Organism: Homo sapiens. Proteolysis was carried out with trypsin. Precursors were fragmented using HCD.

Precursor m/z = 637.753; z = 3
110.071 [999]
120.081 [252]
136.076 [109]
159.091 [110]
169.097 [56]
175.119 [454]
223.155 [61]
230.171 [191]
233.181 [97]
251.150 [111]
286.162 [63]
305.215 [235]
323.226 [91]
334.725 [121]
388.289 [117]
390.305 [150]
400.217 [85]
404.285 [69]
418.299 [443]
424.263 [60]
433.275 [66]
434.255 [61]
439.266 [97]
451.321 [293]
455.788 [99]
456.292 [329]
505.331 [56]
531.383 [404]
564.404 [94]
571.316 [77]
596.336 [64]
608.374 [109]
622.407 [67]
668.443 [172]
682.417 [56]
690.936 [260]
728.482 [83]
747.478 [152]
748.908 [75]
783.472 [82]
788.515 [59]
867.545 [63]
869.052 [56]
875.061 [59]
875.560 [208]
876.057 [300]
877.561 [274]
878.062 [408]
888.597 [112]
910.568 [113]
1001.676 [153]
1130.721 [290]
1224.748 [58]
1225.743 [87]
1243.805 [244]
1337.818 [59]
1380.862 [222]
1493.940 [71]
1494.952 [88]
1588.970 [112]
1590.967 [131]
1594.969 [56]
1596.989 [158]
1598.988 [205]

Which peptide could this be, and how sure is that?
{"(tmtpro)-LIHLEIK(tmtpro)PAIR": 0.99}

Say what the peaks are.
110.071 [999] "H immonium"
120.081 [252] "unassigned"
136.076 [109] "unassigned"
159.091 [110] "unassigned"
169.097 [56] "internal-PA"
175.119 [454] "y1"
223.155 [61] "internal-IH-CO"
230.171 [191] "unassigned"
233.181 [97] "unassigned"
251.150 [111] "internal-IH"
286.162 [63] "unassigned"
305.215 [235] "tag ion"
323.226 [91] "unassigned"
334.725 [121] "b3^2"
388.289 [117] "unassigned"
390.305 [150] "a1"
400.217 [85] "unassigned"
404.285 [69] "unassigned"
418.299 [443] "b1"
424.263 [60] "unassigned"
433.275 [66] "unassigned"
434.255 [61] "unassigned"
439.266 [97] "y4-NH3"
451.321 [293] "unassigned"
455.788 [99] "b5^2"
456.292 [329] "y4"
505.331 [56] "unassigned"
531.383 [404] "b2"
564.404 [94] "unassigned"
571.316 [77] "unassigned"
596.336 [64] "unassigned"
608.374 [109] "unassigned"
622.407 [67] "y8^2"
668.443 [172] "b3"
682.417 [56] "y9-NH3^2"
690.936 [260] "y9^2"
728.482 [83] "b7^2"
747.478 [152] "y10^2"
748.908 [75] "unassigned"
783.472 [82] "unassigned"
788.515 [59] "internal-LEIK(tmtpro)"
867.545 [63] "unassigned"
869.052 [56] "unassigned"
875.061 [59] "unassigned"
875.560 [208] "unassigned"
876.057 [300] "unassigned"
877.561 [274] "unassigned"
878.062 [408] "unassigned"
888.597 [112] "y5"
910.568 [113] "b5"
1001.676 [153] "y6"
1130.721 [290] "y7"
1224.748 [58] "unassigned"
1225.743 [87] "unassigned"
1243.805 [244] "y8"
1337.818 [59] "unassigned"
1380.862 [222] "y9"
1493.940 [71] "y10"
1494.952 [88] "y10 iso1"
1588.970 [112] "unassigned"
1590.967 [131] "unassigned"
1594.969 [56] "unassigned"
1596.989 [158] "unassigned"
1598.988 [205] "unassigned"

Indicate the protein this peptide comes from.
Dual specificity mitogen-activated protein kinase kinase 1 (MAP2K1, Q02750), residues 98 to 108; number of other genes with the same peptide: 1.

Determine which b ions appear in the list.
b1, b2, b3, b5 and b7.

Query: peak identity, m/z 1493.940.
m/z 1493.940 corresponds to y10, i.e. the last 10 residues (IHLEIKPAIR), charge 1+.